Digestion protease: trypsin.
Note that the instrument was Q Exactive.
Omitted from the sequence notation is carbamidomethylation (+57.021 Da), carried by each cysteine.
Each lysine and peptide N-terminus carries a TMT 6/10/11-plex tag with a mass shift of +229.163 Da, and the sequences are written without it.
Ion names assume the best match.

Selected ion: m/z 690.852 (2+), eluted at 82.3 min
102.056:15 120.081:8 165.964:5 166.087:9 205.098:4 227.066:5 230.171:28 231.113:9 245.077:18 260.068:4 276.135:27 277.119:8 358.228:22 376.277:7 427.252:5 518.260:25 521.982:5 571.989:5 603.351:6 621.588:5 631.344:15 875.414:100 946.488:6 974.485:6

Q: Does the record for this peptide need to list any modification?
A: Negative.

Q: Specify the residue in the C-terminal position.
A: F, that is, phenylalanine.

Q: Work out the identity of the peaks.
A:
y_1: 166.087
b_1: 358.228
b_2: 518.260
b_3: 631.344
b_5: 875.414
b_6: 974.485
y_2-H2O: 276.135
y_2-NH3: 277.119
a_3: 603.351
a_6: 946.488
internal ED-H2O: 227.066
internal ED: 245.077
imm E: 102.056
imm F: 120.081
cleaved tag: 230.171

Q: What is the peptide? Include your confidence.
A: QCIEDVIQF (prob. 99%)

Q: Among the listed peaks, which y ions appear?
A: y1.